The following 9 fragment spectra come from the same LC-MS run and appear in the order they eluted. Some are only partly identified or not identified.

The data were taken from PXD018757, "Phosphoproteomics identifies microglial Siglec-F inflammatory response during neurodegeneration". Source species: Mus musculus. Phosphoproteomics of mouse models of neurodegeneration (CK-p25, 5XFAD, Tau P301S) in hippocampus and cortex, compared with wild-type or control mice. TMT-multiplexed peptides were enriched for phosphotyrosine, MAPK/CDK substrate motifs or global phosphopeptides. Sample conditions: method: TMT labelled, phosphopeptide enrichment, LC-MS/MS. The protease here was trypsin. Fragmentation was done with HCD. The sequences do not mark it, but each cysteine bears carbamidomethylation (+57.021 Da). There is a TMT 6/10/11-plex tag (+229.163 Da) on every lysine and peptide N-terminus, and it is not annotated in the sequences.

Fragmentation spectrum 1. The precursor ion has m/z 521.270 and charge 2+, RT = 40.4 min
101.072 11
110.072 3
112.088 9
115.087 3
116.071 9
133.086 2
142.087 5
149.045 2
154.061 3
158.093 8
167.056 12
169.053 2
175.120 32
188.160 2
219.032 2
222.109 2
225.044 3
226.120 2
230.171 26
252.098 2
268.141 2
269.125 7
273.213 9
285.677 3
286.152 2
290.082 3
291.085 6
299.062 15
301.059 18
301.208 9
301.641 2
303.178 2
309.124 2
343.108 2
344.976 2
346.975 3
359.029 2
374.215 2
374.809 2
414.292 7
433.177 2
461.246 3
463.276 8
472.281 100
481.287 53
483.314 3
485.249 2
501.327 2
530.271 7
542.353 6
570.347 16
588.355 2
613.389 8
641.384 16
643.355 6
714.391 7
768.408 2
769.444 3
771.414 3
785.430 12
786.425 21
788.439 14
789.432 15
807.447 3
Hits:
1. ALS[Phospho]SAQR | 65%
2. ALSS[Phospho]AQR | 35%
These differ only in where the modification sits.
Precursor neutral mass: 1040.525 Da
Fragment assignments for the first candidate: {"y1 +R": 175.120, "y2 +Q": 303.178, "y3 +A": 374.215, "y4 +S": 461.246, "b1 +A": 301.208, "b2 +L": 414.292, "y1-NH3": 158.093, "y2-NH3": 286.152, "y5-H3PO4": 530.271, "y6-H3PO4": 643.355, "b3-H3PO4": 483.314, "b4-H3PO4": 570.347, "b5-H3PO4": 641.384, "b6-H3PO4": 769.444, "a1": 273.213, "p-H3PO4++": 472.281, "imm. Q": 101.072, "imm. R-NH3": 112.088, "cleaved tag": 230.171}

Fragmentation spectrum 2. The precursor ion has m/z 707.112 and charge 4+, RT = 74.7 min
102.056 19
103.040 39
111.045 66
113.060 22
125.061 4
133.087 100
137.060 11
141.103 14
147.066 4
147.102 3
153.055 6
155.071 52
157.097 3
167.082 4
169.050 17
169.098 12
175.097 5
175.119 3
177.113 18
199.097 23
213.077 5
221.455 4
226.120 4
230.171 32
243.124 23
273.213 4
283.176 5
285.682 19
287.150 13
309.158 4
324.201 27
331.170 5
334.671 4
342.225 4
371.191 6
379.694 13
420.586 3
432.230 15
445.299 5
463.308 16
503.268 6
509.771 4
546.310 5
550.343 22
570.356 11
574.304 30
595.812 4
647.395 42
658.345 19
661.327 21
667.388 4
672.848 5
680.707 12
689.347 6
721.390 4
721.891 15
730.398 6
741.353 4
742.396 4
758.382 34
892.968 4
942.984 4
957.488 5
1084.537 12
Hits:
1. SDAAPAASDSKPSS[Phospho]AEPAPSSK | 30%
2. SDAAPAASDSKPS[Phospho]SAEPAPSSK | 25%
3. SDAAPAAS[Phospho]DSKPSSAEPAPSSK | 20%
4. SDAAPAASDS[Phospho]KPSSAEPAPSSK | 10%
These differ only in where the modification sits.
Precursor neutral mass: 2824.419 Da
Fragment assignments for the first candidate: {"y2 +SK": 463.308, "y3 +S": 550.343, "y4 +P": 647.395, "y4++": 324.201, "b2 +SD": 432.230, "b3 +A": 503.268, "b4 +A": 574.304, "b6 +PA": 742.396, "b11++": 730.398, "y2-H2O": 445.299, "b11-H2O++": 721.390, "a4": 546.310, "imm. E": 102.056, "cleaved tag": 230.171}

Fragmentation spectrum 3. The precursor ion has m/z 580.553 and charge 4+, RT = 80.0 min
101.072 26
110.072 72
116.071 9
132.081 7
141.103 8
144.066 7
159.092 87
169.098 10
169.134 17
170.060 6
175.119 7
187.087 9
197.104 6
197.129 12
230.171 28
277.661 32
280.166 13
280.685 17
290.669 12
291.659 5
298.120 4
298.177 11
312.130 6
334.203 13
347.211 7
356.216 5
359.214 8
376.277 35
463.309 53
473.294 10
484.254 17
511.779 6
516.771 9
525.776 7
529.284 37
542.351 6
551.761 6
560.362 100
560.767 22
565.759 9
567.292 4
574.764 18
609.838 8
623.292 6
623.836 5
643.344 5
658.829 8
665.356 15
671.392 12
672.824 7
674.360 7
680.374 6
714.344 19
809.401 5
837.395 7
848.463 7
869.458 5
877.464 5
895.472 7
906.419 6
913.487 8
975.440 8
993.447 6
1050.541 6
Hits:
1. ETS[Phospho]PISSHPVTWQPSK | 75%
2. ET[Phospho]SPISSHPVTWQPSK | 20%
These differ only in where the modification sits.
Precursor neutral mass: 2318.183 Da
Fragment assignments for the first candidate: {"y1 +K": 376.277, "y2 +S": 463.309, "y3 +P": 560.362, "y3++": 280.685, "b1 +E": 359.214, "b5": 837.395, "b8++ +SSH": 574.764, "b9++ +P": 623.292, "b10++ +V": 672.824, "y3-H2O": 542.351, "y4-NH3": 671.392, "b3-H3PO4": 529.284, "b6-H2O": 906.419, "b7-H3PO4": 913.487, "b7-H2O": 993.447, "b8-H3PO4": 1050.541, "b8-H3PO4++": 525.776, "b8-H2O++": 565.759, "b10-H3PO4++": 623.836, "b11-H3PO4++": 674.360, "b11-H2O++": 714.344, "a5": 809.401, "PV-CO internal": 169.134, "PV internal": 197.129, "PIS-H2O internal": 280.166, "PIS internal": 298.177, "SSH internal": 312.130, "PVTW internal": 484.254, "imm. Q": 101.072, "imm. H": 110.072, "imm. W": 159.092, "cleaved tag": 230.171}

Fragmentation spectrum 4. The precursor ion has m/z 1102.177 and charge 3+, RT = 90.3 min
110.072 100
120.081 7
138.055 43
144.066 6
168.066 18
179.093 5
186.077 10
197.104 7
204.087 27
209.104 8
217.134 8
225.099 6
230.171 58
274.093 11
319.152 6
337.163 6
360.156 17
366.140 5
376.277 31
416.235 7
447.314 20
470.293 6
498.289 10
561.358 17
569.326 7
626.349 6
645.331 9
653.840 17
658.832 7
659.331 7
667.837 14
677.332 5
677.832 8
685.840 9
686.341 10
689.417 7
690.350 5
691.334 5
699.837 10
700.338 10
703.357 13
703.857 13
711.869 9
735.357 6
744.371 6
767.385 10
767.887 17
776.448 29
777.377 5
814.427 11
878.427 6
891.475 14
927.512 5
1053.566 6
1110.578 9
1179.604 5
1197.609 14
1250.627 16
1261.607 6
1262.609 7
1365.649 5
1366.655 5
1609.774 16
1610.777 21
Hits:
1. M[Oxidation]GQAGSTIS[Phospho]NSHAQPFDFPDDSQNAK | 55%
2. M[Oxidation]GQAGSTISNS[Phospho]HAQPFDFPDDSQNAK | 40%
These differ only in where the modification sits.
Precursor neutral mass: 3303.509 Da
Fragment assignments for the first candidate: {"y1 +K": 376.277, "y2 +A": 447.314, "y3 +N": 561.358, "y4 +Q": 689.417, "y5 +S": 776.448, "y6 +D": 891.475, "y9 +FPD": 1250.627, "y10 +D": 1365.649, "y12 +PF": 1609.774, "b5": 690.350, "b6 +S": 777.377, "b7 +T": 878.427, "b3-CH4SO": 498.289, "b4-CH4SO": 569.326, "b5-CH4SO": 626.349, "b7-CH4SO": 814.427, "b8-CH4SO": 927.512, "b11-H3PO4": 1261.607, "b12-H3PO4++": 699.837, "b13-H3PO4++": 735.357, "HAQ internal": 337.163, "PFD internal": 360.156, "imm. H": 110.072, "imm. F": 120.081, "cleaved tag": 230.171, "b12-H3PO4++ iso1": 700.338, "b11-H3PO4 iso1": 1262.609, "y10 iso1": 1366.655, "y12 iso1": 1610.777}

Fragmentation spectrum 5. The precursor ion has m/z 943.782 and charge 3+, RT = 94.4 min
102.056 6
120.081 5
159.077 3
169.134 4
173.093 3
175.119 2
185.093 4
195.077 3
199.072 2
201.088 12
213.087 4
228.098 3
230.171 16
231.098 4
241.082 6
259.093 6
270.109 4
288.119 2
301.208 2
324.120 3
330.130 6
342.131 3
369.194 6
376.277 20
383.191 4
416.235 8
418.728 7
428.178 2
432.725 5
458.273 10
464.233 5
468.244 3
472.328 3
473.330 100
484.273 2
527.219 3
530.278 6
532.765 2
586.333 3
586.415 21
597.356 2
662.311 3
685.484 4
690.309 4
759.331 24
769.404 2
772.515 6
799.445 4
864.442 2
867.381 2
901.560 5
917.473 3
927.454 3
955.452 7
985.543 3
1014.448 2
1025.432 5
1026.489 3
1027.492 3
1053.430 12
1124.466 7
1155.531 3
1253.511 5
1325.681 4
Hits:
1. ADNCS[Phospho]PVAEEETTGSAESVLPK | 99%
Calculated mass: 2828.3193 Da | Precursor neutral mass: 2828.324 Da | Order taken from the database: S5-V7, E10-A16
Fragment assignments: {"y1 +K": 376.277, "y2 +P": 473.330, "y3 +L": 586.415, "y4 +V": 685.484, "y5 +S": 772.515, "y6 +E": 901.560, "b1 +A": 301.208, "b2 +D": 416.235, "b3 +N": 530.278, "b4 +C": 690.309, "b7 +S[Phospho]PV": 1053.430, "b8 +A": 1124.466, "b9 +E": 1253.511, "b5-H3PO4": 759.331, "b7-H3PO4": 955.452, "b8-H3PO4": 1026.489, "b9-H3PO4": 1155.531, "a4": 662.311, "a7": 1025.432, "TG internal": 159.077, "AE-CO internal": 173.093, "AE internal": 201.088, "ET-H2O internal": 213.087, "ET internal": 231.098, "EE-H2O internal": 241.082, "EE internal": 259.093, "SAE-H2O internal": 270.109, "SAE internal": 288.119, "AEE internal": 330.130, "imm. E": 102.056, "cleaved tag": 230.171, "b8-H3PO4 iso1": 1027.492}

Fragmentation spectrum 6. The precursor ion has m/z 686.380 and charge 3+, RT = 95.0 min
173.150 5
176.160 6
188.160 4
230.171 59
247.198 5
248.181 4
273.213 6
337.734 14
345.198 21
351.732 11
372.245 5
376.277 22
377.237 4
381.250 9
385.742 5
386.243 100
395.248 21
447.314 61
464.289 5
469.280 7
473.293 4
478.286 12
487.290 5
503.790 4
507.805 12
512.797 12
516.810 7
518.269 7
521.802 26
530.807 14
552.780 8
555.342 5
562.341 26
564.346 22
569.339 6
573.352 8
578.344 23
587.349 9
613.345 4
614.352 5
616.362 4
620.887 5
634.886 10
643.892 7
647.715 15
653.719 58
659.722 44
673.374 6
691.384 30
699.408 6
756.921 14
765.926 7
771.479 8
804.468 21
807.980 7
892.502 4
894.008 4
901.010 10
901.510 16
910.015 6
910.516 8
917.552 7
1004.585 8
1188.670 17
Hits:
1. DKS[Phospho]PSSLLEDAK | 98%
Calculated mass: 2056.1062 Da | Precursor neutral mass: 2056.118 Da | Order taken from the database: P4-S5
Fragment assignments: {"y1 +K": 376.277, "y2 +A": 447.314, "y3 +D": 562.341, "y4 +E": 691.384, "y5 +L": 804.468, "y6 +L": 917.552, "y7 +S": 1004.585, "y9 +PS": 1188.670, "b1 +D": 345.198, "b2++ +K": 351.732, "y4-H2O": 673.374, "y11-H3PO4++": 807.980, "b3-H3PO4": 771.479, "b3-H3PO4++": 386.243, "b5-H3PO4++": 478.286, "b5-H2O++": 518.269, "b6-H3PO4++": 521.802, "b7-H3PO4++": 578.344, "b8-H3PO4++": 634.886, "b9-H3PO4++": 699.408, "b10-H3PO4++": 756.921, "p-H3PO4+++": 653.719, "cleaved tag": 230.171}

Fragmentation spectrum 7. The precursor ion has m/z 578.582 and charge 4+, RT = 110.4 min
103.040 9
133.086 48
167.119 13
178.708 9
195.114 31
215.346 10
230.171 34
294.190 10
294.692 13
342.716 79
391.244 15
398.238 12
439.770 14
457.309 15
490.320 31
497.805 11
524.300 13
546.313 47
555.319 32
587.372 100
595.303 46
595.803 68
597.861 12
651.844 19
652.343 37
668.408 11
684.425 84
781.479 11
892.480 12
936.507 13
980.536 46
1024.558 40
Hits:
1. ARPTS[Phospho]AGGLSLLPPPPGGK | 45%
2. ARPT[Phospho]SAGGLSLLPPPPGGK | 25%
3. ARPTSAGGLS[Phospho]LLPPPPGGK | 15%
These differ only in where the modification sits.
Precursor neutral mass: 2310.299 Da
Fragment assignments for the first candidate: {"y3 +GGK": 490.320, "y4 +P": 587.372, "y4++": 294.190, "y5 +P": 684.425, "y5++": 342.716, "y6 +P": 781.479, "y6++": 391.244, "y7++ +P": 439.770, "b2 +AR": 457.309, "b6-H3PO4++": 398.238, "b10-H3PO4++": 555.319, "b10-H2O++": 595.303, "b11-H2O++": 651.844, "b12-H3PO4++": 668.408, "PP-CO internal": 167.119, "PP internal": 195.114, "cleaved tag": 230.171}

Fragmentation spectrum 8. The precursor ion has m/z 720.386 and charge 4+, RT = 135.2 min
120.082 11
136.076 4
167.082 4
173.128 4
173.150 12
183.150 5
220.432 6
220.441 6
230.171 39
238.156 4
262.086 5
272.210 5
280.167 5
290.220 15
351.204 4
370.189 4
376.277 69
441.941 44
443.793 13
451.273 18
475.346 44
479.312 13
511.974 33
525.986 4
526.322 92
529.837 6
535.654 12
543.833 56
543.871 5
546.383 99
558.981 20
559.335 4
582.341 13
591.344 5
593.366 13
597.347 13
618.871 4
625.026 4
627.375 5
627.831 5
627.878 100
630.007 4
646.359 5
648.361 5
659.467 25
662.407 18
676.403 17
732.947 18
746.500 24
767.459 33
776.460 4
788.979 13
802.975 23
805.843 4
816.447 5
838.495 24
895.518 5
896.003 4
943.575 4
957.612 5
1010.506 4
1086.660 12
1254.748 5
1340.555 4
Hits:
1. AKEVAEVS[Phospho]PLS[Phospho]AANM[Oxidation]SIAVK | 98%
Calculated mass: 2877.4932 Da | Precursor neutral mass: 2877.515 Da | Order taken from the database: A1-V4, S8-M15
Fragment assignments: {"y1 +K": 376.277, "y2 +V": 475.346, "y3 +A": 546.383, "y4 +I": 659.467, "y5 +S": 746.500, "b4++": 443.793, "b5 +A": 957.612, "b5++": 479.312, "b6 +E": 1086.660, "b6++": 543.833, "b7++ +V": 593.366, "y7-CH4SO": 943.575, "b8-H3PO4": 1254.748, "b8-H3PO4++": 627.878, "b9-H3PO4++": 676.403, "b10-H3PO4++": 732.947, "b11-H3PO4++": 816.447, "NM[Oxidation] internal": 262.086, "cleaved tag": 230.171}

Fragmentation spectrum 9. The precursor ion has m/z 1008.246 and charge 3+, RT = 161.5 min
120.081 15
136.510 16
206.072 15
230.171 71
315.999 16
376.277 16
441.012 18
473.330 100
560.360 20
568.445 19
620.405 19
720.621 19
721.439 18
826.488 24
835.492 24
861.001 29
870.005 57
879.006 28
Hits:
1. IEKLPSISDLDS[Phospho]IFGPVLSPK | 75%
2. IEKLPSISDLDSIFGPVLS[Phospho]PK | 15%
These differ only in where the modification sits.
Precursor neutral mass: 3021.716 Da
Fragment assignments for the first candidate: {"y1 +K": 376.277, "y2 +P": 473.330, "y3 +S": 560.360, "b7++": 620.405, "b9++ +SD": 721.439, "b11++ +LD": 835.492, "b11-H2O++": 826.488, "b12-H3PO4++": 870.005, "imm. F": 120.081, "cleaved tag": 230.171}